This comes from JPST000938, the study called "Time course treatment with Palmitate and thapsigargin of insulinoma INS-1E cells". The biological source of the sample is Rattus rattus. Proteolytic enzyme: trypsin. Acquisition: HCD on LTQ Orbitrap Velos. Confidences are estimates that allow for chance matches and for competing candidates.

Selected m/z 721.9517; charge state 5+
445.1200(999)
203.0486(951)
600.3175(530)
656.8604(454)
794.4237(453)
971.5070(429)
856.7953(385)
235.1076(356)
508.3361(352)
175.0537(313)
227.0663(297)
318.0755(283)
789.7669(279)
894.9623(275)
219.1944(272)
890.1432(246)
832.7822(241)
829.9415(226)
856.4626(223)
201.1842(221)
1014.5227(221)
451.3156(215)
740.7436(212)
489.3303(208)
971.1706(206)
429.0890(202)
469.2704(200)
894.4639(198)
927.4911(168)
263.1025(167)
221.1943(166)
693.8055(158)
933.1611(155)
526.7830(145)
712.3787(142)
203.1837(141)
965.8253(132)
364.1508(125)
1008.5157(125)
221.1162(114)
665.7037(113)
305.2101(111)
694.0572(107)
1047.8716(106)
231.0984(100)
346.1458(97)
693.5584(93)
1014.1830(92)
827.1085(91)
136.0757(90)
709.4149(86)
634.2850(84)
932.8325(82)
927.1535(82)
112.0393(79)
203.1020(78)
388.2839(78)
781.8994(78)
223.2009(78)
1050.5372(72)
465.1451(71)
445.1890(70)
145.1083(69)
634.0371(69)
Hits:
* [Acetyl]-C[Carbamidomethyl]DFTEDQTAEFK[iTRAQ8plex]EAFQLFDRTGDGK[iTRAQ8plex] 99%
Mods: acetylation on the N-terminus, carbamidomethylation on C1, an iTRAQ 8-plex tag on K12 and an iTRAQ 8-plex tag on K25; Elemental formula: C144[13C]14H237N39[15N]2O53S; Monoisotopic mass: 3604.7242 Da; Error: -0.6 ppm; Bonds covered: 20 of 24; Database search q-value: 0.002; Measured neutral mass: 3604.722 Da
Annotated peaks:
175.05	a1
203.05	b1
203.10	int(TE-CO)
231.10	int(TE)
235.11	int(DF-CO)
263.10	int(DF)
305.21	intact tag
318.08	b2
364.15	int(DFT)
451.32	y1
465.15	b3
469.27	y6^2
508.34	y2
526.78	y7^2
600.32	y8^2
656.86	y9^2
709.41	int(EFK[iTRAQ8plex])
712.38	y10-NH3^2
740.74	y14^3
789.77	y15^3
794.42	y11^2
829.94	y12^2
832.78	y16^3
856.46	y17^3
856.80	y17^3 M+1
890.14	y18^3
894.46	y13^2
894.96	y13^2 M+1
932.83	y19^3
933.16	y19^3 M+1
971.17	y20^3
971.51	y20^3 M+1
1014.18	y21^3
1014.52	y21^3 M+1
1047.87	y22^3